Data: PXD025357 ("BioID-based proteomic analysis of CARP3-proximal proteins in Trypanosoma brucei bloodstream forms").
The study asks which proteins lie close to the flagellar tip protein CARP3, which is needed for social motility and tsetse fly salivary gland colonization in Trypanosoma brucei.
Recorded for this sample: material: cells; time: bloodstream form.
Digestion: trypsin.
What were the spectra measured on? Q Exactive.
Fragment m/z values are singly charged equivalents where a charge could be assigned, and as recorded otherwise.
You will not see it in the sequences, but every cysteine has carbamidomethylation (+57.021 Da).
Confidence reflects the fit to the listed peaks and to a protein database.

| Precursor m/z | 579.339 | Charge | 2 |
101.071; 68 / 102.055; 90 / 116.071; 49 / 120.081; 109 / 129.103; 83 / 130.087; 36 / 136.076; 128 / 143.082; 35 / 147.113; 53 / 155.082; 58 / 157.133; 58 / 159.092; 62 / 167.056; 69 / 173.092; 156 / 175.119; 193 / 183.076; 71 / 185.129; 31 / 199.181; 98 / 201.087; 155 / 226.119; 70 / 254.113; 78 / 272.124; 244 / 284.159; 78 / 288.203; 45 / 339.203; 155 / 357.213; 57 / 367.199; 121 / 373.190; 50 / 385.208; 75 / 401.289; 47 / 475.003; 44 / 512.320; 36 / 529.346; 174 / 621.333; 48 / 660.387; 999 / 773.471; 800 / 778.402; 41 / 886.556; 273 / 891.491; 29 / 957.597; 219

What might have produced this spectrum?
EAALIMQLLR
Reliability: confident

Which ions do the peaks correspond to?
101.071 immonium Q, 102.055 a1, 143.082 internal-AA, 157.133 internal-AL-28, 173.092 a2, 175.119 y1, 183.076 b2-18, 185.129 internal-AL, 201.087 b2, 254.113 b3-18, 272.124 b3, 288.203 y2, 357.213 a4, 367.199 b4-18, 373.190 internal-IMQ, 385.208 b4, 401.289 y3, 512.320 y4-17, 529.346 y4, 660.387 y5, 773.471 y6, 886.556 y7, 957.597 y8

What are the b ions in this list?
b2, b3 and b4.

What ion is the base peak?
m/z 660.387 corresponds to y5, i.e. the last 5 residues (MQLLR), charge 1+.